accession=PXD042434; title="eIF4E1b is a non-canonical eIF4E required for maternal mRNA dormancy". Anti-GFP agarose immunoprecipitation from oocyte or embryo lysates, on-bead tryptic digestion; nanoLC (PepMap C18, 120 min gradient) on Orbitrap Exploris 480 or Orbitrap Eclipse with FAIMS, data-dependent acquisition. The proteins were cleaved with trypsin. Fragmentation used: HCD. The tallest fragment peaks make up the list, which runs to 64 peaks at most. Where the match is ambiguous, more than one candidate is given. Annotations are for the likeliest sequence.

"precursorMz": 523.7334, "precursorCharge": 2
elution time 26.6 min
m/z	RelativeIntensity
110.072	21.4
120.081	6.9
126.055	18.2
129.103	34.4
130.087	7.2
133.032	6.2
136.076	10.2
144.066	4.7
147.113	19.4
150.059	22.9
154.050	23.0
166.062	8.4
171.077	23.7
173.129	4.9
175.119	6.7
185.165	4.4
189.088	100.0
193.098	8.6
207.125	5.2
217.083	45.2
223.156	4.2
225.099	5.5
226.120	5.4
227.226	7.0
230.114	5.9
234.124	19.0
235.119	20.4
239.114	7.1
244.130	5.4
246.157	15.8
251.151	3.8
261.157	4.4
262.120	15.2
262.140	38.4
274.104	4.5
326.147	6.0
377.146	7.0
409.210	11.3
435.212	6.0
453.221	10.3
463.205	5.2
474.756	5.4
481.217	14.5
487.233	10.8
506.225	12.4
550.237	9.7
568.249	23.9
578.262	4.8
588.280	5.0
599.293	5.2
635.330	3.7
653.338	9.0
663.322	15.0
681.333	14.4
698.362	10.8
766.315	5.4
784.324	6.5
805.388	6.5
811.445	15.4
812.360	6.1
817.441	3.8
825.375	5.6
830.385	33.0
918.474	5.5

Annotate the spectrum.
y1 +M 150.059, y4 +HSI 487.233, y5 +T 588.280, y8 +GGQ 830.385, b2 +SE 217.083, b3 +G 274.104, b8 784.324, b8-18 766.315, a2 189.088, internal THS 326.147, Imm-H 110.072

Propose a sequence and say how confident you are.
SEGGQTHSIM
How sure: 0.99
Also possible: nothing close

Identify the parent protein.
Uncharacterized protein (LOC108179134, A0AC58IMU3), residues 41 to 50; the same sequence is also encoded elsewhere (other genes: 1).

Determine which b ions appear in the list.
b2, b3 and b8.

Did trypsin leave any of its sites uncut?
None present.

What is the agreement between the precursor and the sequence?
That is an error of +2.3 ppm, since the calculated m/z is 523.7322.